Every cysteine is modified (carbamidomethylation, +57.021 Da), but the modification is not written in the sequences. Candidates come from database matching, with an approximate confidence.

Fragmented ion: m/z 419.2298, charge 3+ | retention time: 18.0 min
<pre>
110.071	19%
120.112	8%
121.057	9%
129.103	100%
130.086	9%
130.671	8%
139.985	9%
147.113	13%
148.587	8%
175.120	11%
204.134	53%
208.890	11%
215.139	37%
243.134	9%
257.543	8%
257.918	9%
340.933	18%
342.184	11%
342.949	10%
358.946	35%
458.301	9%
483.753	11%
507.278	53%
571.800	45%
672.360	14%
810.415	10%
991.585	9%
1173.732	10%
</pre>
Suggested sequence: LEGQRPENKGK - 99%
PTMs: none
Formula: C52H90N18O18
Bonds covered: 5 of 10
Species: Homo sapiens
Explained peaks:
129.103,y1-H2O
130.086,y1-NH3
147.113,y1
204.134,y2
215.139,a2
243.134,b2
507.278,y9^2
571.800,y10^2
810.415,b7

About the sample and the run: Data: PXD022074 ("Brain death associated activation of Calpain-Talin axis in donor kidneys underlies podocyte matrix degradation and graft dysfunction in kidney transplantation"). Origin (species): Homo sapiens. Experimental condition: run type: fraction series; material: kidney cortex biopsy, pooled; fraction: gel slice 11. The proteins underwent trypsin digestion. MS used: Q Exactive HF.